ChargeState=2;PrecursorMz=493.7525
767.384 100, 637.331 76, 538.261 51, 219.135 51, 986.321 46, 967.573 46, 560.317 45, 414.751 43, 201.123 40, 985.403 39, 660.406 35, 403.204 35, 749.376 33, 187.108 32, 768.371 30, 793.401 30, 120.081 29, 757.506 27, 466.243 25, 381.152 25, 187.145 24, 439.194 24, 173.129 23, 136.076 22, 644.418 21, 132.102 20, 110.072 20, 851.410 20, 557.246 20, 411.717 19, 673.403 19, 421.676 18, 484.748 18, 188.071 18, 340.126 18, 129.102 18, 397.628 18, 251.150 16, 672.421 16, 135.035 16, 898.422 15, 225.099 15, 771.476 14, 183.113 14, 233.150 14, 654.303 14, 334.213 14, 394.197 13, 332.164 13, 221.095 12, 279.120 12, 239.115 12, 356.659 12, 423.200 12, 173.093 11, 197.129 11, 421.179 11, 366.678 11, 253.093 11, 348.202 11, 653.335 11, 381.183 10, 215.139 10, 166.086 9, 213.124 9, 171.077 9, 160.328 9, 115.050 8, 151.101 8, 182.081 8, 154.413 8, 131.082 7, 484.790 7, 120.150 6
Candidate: SHDVVVMTV
Certainty: confident
Chemical formula: C42H71N11O14S; Monoisotopic mass: 985.4903 Da; Backbone bonds with an ion: 6 of 8; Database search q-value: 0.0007; Protein: Solute carrier family 38 member 6 (SLC38A6, Q8IZM9); Protein positions: 324-332; Organism: Homo sapiens; Order not shown by the fragments: S1-H2, T8-V9
Fragment annotation: 637.33: b6, 538.26: b5, 219.14: y2, 201.12: y2-H2O, 768.37: b7, 439.19: b4, 110.07: imm. H, 851.41: b8-H2O, 484.75: p-H2O²⁺, 340.13: b3, 225.10: b2, 332.16: y3-H2O

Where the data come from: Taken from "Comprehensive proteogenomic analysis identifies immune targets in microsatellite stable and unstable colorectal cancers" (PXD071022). In terms of species, the sample is from Homo sapiens. Conditions of this sample: material: primary tumor tissue (colon); clinical group: colorectal adenocarcinoma; extract: HLA class I peptides (W6/32 immunoprecipitation). The experiment did not involve protease digestion of the sample. Data were collected on Orbitrap Ascend.